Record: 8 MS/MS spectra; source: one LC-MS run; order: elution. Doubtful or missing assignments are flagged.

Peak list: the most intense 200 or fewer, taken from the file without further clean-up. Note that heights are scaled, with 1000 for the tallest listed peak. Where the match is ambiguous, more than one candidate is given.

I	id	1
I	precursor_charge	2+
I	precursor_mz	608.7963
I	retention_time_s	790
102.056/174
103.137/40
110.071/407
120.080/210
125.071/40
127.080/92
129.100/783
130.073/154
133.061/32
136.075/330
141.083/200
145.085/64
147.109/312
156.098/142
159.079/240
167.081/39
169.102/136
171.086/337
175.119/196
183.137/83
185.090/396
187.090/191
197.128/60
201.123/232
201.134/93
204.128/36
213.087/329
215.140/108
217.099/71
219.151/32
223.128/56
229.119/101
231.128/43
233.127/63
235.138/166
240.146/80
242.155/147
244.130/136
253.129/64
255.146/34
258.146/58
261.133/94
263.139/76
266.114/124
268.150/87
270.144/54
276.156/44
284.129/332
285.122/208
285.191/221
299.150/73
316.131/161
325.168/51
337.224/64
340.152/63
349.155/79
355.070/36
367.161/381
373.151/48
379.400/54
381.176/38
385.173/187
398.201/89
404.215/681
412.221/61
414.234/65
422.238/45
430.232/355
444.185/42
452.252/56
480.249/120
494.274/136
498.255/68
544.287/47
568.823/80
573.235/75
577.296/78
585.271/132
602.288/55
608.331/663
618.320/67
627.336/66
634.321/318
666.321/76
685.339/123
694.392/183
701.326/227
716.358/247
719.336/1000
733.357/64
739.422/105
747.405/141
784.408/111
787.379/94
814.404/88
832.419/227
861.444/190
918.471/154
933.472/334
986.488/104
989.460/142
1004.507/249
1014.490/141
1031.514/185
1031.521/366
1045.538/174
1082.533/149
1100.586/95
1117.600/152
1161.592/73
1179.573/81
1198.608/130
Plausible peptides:
1. DPATLPW[Dioxidation]GAEK, probability 90%
PTMs: dioxidation on W7 | Elemental formula: C54H81N13O19 | Calculated mass: 1215.5772 Da | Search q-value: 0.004 | Precursor neutral mass: 1215.578 Da
Assigned peaks:
y2	276.156
y4	404.215
y6	719.336
y7	832.419
y8	933.472
y9	1004.507
b2	213.087
b3	284.129
b4	385.173
b5	498.255
y2-H2O	258.146
y6-H2O	701.326
y7-H2O	814.404
y9-H2O	986.488
b3-H2O	266.114
b4-H2O	367.161
b5-H2O	480.249
b6-H2O	577.296
a2	185.090
internal PAT	270.144
internal PW[Dioxidation]G	373.151
internal PW[Dioxidation]GA	444.185
internal PW[Dioxidation]GAE	573.235
immonium E	102.056

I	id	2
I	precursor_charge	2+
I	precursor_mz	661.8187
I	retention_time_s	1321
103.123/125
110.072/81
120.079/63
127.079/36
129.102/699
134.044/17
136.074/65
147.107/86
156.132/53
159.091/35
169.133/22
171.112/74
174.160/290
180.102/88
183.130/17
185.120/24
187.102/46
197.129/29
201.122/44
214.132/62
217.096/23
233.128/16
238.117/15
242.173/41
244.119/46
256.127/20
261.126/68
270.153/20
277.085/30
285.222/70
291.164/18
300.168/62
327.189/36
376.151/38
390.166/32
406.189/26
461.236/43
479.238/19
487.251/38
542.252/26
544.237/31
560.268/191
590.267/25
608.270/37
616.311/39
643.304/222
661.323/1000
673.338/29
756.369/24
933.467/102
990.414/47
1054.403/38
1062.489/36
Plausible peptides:
1. IM[Oxidation]EPYLPGN[Deamidated]GSK, probability 75%
2. something unlisted, probability 25%
Precursor neutral mass: 1321.623 Da
Assigned peaks:
y3	291.164
y4	406.189
y6	560.268
y7	673.338
y9	933.467
y10	1062.489
b2	261.126
b3	390.166
y1-H2O	129.102
y6-H2O	542.252
b2-CH4SO	197.129
a2	233.128
immonium Y	136.074

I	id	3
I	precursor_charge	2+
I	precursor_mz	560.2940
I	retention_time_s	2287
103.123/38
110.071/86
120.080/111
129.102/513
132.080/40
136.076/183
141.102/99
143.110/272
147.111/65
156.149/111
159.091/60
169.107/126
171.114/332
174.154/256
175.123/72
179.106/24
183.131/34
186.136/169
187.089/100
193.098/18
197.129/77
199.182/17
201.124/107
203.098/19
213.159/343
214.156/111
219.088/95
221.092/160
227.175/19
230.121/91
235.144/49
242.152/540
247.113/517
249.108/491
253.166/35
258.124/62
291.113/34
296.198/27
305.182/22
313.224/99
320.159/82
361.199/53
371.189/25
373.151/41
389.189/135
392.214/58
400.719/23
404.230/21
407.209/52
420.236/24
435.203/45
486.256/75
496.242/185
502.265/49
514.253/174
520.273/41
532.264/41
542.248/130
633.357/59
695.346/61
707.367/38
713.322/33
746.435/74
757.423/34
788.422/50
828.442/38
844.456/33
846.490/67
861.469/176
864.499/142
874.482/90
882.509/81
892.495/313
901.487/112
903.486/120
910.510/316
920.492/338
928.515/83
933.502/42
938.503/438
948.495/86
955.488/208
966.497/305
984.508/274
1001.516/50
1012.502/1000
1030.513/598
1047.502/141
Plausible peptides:
1. AWDLLQSGTK with an M+1 precursor, probability 80%
2. AWDLLQTGSK with an M+1 precursor, probability 10%
Precursor neutral mass: 1118.573 Da (M+1 peak)
Assigned peaks (best match):
y1	147.111
y3	305.182
y4	392.214
y5	520.273
y6	633.357
y7	746.435
y8	861.469
b2	258.124
b3	373.151
y1-H2O	129.102
y5-H2O	502.265
y9-NH3	1030.513
immonium W	159.091

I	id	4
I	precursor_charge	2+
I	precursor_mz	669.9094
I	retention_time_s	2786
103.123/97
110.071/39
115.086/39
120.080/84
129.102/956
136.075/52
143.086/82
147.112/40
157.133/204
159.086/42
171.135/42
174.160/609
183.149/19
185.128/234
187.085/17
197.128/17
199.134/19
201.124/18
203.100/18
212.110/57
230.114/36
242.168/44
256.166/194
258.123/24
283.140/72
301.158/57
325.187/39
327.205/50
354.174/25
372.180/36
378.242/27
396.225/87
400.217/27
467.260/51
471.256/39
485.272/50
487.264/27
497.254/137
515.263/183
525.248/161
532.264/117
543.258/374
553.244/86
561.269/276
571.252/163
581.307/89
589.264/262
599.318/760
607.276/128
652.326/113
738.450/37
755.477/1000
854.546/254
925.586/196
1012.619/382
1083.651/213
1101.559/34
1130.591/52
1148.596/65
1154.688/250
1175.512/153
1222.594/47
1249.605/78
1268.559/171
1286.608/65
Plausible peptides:
1. AIAASAVPSLVLAR, probability 90%
PTMs: none | Elemental formula: C60H107N17O17 | Calculated mass: 1337.8031 Da | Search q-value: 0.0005 | Precursor neutral mass: 1337.804 Da
Assigned peaks:
y7	755.477
y7 2+	378.242
y8	854.546
y9	925.586
y10	1012.619
y11	1083.651
y12	1154.688
b2	185.128
b3	256.166
b4	327.205
b6	485.272
y7-NH3	738.450
b5-H2O	396.225
b6-H2O	467.260
a2	157.133
internal AAS	230.114

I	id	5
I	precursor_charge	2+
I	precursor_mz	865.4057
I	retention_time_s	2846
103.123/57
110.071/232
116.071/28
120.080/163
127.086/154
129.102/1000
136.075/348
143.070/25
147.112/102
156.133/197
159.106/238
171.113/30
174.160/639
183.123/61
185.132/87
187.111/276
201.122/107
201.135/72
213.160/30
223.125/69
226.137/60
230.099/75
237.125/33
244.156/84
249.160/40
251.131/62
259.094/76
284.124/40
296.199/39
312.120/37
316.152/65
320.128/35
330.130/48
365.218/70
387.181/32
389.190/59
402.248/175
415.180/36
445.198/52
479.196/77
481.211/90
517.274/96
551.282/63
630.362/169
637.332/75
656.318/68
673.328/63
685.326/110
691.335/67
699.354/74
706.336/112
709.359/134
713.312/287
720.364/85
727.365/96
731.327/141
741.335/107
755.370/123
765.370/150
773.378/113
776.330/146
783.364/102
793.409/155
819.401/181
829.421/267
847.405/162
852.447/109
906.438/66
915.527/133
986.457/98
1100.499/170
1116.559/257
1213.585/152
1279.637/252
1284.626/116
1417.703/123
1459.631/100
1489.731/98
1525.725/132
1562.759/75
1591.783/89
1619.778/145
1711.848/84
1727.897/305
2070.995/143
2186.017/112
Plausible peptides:
1. SVEEALNSEEEFFAK with an M+1 precursor, probability 90%
PTMs: none | Elemental formula: C76H113N17O29 | Calculated mass: 1727.7890 Da | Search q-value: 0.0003 | Precursor neutral mass: 1728.797 Da (M+1 peak)
Assigned peaks:
y1	147.112
y3	365.218
y8	986.457
y9	1100.499
y10	1213.585
y11	1284.626
b2	187.111
b3	316.152
b4	445.198
y1-H2O	129.102
y2-NH3	201.122
immonium F	120.080

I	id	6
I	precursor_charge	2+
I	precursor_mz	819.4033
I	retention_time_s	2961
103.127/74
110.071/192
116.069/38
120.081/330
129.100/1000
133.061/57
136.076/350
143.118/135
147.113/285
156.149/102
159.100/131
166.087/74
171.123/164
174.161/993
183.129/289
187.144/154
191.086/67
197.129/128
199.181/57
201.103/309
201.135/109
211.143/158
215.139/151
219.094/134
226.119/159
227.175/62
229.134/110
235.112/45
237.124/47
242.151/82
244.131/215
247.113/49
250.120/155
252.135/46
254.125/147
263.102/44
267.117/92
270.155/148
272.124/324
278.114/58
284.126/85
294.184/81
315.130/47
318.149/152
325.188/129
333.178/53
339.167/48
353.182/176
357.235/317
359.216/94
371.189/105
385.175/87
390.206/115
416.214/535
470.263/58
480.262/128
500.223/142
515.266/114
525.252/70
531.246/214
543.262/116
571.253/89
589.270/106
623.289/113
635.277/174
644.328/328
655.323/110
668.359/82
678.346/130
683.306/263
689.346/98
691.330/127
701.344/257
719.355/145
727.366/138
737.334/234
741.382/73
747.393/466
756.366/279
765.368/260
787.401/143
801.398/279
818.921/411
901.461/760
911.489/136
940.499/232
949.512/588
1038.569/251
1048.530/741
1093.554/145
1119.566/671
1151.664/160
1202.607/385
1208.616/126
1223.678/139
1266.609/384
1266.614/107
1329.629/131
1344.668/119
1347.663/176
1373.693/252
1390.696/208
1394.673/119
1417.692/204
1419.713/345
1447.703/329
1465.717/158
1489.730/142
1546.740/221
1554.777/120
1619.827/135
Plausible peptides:
1. EAAVM[Oxidation]AFGSILDGPDK with an M+1 precursor, probability 99%
PTMs: oxidation on M5 | Elemental formula: C71H113N17O25S | Calculated mass: 1635.7814 Da | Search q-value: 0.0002 | Precursor neutral mass: 1636.792 Da (M+1 peak)
Assigned peaks:
y1	147.113
y4	416.214
y5	531.246
y6	644.328
y9	901.461
y10	1048.530
y11	1119.566
y12	1266.609
b3	272.124
b4	371.189
b6	589.270
y12-CH4SO	1202.607
y13-H2O	1347.663
y15-H2O	1489.730
b4-H2O	353.182
b5-H2O	500.223
b6-H2O	571.253
a3	244.131
internal AAV	242.151
internal AVM[Oxidation]	318.149
immonium F	120.081

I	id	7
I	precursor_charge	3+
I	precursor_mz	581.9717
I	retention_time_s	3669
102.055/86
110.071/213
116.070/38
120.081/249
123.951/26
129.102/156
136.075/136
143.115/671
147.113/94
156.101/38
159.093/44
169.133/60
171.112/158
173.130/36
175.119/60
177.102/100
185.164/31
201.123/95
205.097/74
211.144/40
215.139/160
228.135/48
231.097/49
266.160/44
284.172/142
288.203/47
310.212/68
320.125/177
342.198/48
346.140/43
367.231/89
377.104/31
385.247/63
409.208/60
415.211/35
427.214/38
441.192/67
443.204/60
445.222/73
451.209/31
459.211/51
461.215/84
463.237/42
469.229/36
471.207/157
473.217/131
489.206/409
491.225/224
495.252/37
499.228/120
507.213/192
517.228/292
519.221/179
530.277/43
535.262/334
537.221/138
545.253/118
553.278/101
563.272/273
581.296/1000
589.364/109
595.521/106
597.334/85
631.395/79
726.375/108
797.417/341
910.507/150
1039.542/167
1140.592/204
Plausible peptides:
1. GLGFN[Deamidated]LTELAEAEIHK with an M+1 precursor, probability 85%
2. something unlisted, probability 15%
PTMs: deamidation on N5 | Elemental formula: C78H123N19O26 | Calculated mass: 1741.8887 Da | Precursor neutral mass: 1742.893 Da (M+1 peak)
Assigned peaks:
y1	147.113
y2	284.172
y5	597.334
y6	726.375
y7	797.417
y8	910.507
y9	1039.542
y10	1140.592
b2	171.112
b3	228.135
y1-H2O	129.102
y2-H2O	266.160
a2	143.115
internal GFN[Deamidated]	320.125
internal N[Deamidated]LTE	459.211
immonium E	102.055
immonium H	110.071
immonium F	120.081

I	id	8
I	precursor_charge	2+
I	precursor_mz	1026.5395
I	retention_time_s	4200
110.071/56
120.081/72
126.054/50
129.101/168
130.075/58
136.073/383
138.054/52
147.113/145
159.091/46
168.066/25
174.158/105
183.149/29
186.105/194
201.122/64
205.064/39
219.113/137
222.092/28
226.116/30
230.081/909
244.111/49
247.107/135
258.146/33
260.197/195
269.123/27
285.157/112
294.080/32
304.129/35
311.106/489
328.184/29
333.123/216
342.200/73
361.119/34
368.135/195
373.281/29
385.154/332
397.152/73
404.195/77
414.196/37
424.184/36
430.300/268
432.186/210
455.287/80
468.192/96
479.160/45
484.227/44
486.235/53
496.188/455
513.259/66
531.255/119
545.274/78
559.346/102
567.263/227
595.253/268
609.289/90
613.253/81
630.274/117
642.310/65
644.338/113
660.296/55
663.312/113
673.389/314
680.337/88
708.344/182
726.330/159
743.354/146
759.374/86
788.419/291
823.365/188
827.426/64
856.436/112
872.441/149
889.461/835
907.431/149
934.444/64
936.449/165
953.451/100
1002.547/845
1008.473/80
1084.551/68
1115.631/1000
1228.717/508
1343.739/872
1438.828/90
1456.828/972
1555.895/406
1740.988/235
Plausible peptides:
1. YM[Oxidation]GQVLDILLTDNEGIIK with an M+1 precursor, probability 99%
PTMs: oxidation on M2 | Elemental formula: C91H151N21O30S | Calculated mass: 2050.0656 Da | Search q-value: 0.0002 | Precursor neutral mass: 2051.064 Da (M+1 peak)
Assigned peaks:
y1	147.113
y2	260.197
y3	373.281
y4	430.300
y5	559.346
y6	673.389
y7	788.419
y8	889.461
y9	1002.547
y10	1115.631
y11	1228.717
y12	1343.739
y13	1456.828
y14	1555.895
y16	1740.988
b2	311.106
b4	496.188
b5	595.253
b6	708.344
b7	823.365
b8	936.449
y1-H2O	129.101
y8-NH3	872.441
y13-H2O	1438.828
b2-CH4SO	247.107
b3-CH4SO	304.129
b4-CH4SO	432.186
b4-NH3	479.160
b5-CH4SO	531.255
b6-CH4SO	644.338
a4	468.192
a5	567.263
internal M[Oxidation]G	205.064
internal GQV	285.157
internal VLD	328.184
internal M[Oxidation]GQ	333.123
internal LDI	342.200
internal NEGI	414.196
internal LDIL	455.287

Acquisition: Digestion enzyme: trypsin.